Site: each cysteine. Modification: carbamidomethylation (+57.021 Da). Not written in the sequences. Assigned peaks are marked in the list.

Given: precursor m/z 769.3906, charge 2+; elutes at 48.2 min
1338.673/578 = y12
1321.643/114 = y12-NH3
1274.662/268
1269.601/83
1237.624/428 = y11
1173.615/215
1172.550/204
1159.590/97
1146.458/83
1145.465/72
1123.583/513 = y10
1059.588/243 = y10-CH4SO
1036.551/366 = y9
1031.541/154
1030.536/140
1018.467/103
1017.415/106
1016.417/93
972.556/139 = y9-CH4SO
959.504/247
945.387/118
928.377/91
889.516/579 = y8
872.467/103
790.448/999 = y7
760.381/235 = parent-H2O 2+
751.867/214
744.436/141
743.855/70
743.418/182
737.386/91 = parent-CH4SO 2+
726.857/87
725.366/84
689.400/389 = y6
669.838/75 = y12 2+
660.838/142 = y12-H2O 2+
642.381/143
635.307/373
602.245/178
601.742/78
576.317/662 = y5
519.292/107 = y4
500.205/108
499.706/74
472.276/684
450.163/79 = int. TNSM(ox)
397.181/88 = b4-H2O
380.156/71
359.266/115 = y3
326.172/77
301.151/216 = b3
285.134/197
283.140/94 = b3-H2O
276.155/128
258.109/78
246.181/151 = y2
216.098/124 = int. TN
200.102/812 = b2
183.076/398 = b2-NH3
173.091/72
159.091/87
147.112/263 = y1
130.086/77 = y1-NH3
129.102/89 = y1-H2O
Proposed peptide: AQTNSM(ox)VTLGCLVK (99%)
PTMs: oxidation on M6; Mass error: +1.7 ppm; Matched intensity: 61%; Bond coverage: 12 of 13; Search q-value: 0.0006; Measured neutral mass: 1536.767 Da; Peptide ends: one end was not made by the enzyme; Order not shown by the fragments: A1-Q2

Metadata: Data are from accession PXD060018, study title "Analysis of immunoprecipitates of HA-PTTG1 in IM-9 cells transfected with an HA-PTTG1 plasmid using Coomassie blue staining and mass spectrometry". Species sampled: Homo sapiens. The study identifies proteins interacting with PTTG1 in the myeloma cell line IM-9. Experimental condition: strain: IM-9; material: cells; genotype: overexpression of HA-PTTG1; treatment: anti-HA immunoprecipitation (bait HA-PTTG1); extract: anti-HA agarose immunoprecipitate, SDS-PAGE gel bands. The proteins had been digested by trypsin. Recorded with HCD fragmentation (instrument: LTQ Orbitrap).